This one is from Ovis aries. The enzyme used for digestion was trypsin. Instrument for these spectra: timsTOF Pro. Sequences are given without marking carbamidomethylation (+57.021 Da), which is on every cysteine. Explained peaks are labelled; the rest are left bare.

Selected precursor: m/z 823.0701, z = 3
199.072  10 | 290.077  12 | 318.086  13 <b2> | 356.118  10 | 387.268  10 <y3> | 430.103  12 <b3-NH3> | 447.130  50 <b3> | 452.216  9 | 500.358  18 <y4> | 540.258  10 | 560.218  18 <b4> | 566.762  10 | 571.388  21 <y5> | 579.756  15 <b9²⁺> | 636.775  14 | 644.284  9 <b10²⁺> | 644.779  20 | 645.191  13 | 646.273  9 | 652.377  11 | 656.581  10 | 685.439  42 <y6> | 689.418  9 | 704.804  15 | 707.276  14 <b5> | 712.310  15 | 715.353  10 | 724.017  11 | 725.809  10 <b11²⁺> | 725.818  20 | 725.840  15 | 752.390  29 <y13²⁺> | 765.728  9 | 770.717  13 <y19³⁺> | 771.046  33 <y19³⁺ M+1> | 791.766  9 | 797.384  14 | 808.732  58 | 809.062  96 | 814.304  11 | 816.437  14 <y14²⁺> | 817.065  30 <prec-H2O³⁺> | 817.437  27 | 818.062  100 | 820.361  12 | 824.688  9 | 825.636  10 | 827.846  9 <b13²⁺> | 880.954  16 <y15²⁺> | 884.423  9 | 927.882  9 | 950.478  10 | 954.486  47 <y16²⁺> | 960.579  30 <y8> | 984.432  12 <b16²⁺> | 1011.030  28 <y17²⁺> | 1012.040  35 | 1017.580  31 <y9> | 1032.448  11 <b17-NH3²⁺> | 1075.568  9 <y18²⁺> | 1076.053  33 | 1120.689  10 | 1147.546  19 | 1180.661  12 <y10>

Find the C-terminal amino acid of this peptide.
Arginine [R].

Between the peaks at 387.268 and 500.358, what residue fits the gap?
The distance between the peaks is 113.090, which fits the residue mass of leucine or isoleucine (L/I), 113.084.

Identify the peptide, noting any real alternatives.
(carb)-NCELFEKHGEYGFQNALIVR (prob. 0.85)